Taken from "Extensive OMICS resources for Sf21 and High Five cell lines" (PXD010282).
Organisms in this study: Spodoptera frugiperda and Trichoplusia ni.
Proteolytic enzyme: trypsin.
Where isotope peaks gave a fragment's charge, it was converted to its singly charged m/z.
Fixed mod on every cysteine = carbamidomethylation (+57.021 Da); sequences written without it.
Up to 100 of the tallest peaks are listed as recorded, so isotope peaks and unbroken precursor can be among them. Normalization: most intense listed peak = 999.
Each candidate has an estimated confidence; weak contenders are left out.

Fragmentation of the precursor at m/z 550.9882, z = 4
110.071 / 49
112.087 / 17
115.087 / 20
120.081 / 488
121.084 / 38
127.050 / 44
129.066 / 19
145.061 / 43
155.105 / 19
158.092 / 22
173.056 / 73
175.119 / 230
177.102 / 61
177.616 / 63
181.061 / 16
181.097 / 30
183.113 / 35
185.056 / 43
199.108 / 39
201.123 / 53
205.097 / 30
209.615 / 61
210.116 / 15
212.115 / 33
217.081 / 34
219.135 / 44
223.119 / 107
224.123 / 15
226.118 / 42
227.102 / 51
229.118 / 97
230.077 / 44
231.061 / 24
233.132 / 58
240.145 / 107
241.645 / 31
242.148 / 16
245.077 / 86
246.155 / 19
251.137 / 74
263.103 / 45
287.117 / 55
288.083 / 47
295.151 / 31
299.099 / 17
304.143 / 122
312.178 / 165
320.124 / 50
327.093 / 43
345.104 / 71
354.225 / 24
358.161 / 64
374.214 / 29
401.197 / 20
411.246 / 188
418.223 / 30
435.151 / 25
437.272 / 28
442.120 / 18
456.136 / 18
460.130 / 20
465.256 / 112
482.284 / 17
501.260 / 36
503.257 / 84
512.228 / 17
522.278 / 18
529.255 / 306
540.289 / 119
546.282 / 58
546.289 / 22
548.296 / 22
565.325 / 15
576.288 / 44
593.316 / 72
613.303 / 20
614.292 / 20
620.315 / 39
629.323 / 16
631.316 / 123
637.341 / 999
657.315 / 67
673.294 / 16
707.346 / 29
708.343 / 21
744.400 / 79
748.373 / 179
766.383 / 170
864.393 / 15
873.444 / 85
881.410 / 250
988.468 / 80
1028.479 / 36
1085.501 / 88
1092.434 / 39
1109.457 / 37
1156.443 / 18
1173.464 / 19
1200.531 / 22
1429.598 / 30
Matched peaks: 637.341 (y5); 120.081 (imm(F)); 529.255 (b4); 881.410 (y7); 175.119 (y1); 411.246 (y3); 748.373 (y6-H2O); 766.383 (y6); 312.178 (y2); 304.143 (b2); 540.289 (y4); 465.256 (b4-CH4SO); 240.145 (b2-CH4SO); 229.118 (int(EV)); 1085.501 (y9); 245.077 (int(DE)); 173.056 (int(N[Deamidated]G)); 593.316 (b5-CH4SO); 345.104 (int(N[Deamidated]GGD)); 657.315 (b5); 177.102 (int(GF-CO)); 287.117 (b2-NH3); 201.123 (int(EV-CO)); 227.102 (int(EP)); 320.124 (int(DGF)); 110.071 (imm(H)); 288.083 (int(GDD)); 263.103 (int(FD)); 230.077 (int(N[Deamidated]GG)); 145.061 (int(N[Deamidated]G-CO)); 226.118 (int(PQ)); 620.315 (y5-NH3); 199.108 (int(EP-CO)); 121.084 (imm(F) isotope); 1109.457 (b11-CH4SO); 1028.479 (y8); 501.260 (a4); 217.081 (int(DE-CO)); 295.151 (y2-NH3); 1429.598 (y13); 205.097 (int(GF)); 435.151 (int(DDGF)); 231.061 (int(DD)); 1200.531 (y10); 158.092 (y1-NH3); 708.343 (b6-CH4SO); 401.197 (b3); 1173.464 (b11); 1156.443 (b11-NH3); 522.278 (y4-H2O); 512.228 (b4-NH3); 112.087 (imm(R-NH3)); 629.323 (a5); 864.393 (y7-NH3)
Shortlist:
1. M[Oxidation]RPQQN[Deamidated]GGDDGFDEPEVHR, 95%
Modified residues: oxidation on M1 and deamidation on N6; Calculated mass: 2199.9240 Da; Share of listed intensity explained: 74%; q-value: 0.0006; Observed mass: 2199.924 Da; Order taken from the database: M1-R2, G7-D9